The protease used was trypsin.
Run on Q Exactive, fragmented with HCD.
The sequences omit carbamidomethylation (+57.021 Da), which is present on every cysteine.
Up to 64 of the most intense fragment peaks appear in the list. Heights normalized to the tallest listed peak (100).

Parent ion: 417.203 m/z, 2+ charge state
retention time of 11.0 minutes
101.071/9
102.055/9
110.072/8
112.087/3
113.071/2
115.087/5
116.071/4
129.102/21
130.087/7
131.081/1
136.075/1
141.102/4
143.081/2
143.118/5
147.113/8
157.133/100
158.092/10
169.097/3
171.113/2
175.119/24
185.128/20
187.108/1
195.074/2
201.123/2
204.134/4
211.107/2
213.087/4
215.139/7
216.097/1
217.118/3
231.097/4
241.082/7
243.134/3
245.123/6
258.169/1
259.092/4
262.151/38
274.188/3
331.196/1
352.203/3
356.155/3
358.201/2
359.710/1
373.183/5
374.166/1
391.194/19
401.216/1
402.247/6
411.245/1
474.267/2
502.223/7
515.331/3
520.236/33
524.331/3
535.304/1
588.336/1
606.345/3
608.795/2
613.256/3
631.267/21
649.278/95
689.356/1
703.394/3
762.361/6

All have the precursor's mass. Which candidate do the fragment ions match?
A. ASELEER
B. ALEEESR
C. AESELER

Option B: ALEEESR.

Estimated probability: 99%
Fragment assignments: {"157.133": "a2", "649.278": "y5", "262.151": "y2", "520.236": "y4", "175.119": "y1", "631.267": "y5-H2O", "185.128": "b2", "391.194": "y3", "158.092": "y1-NH3", "102.055": "Imm-E", "241.082": "int(EE-H2O)", "215.139": "int(LE-CO)", "502.223": "y4-H2O", "245.123": "y2-NH3", "762.361": "y6", "373.183": "y3-H2O", "231.097": "int(EE-CO)", "259.092": "int(EE)", "243.134": "int(LE)", "112.087": "Imm-R-NH3", "374.166": "y3-NH3"}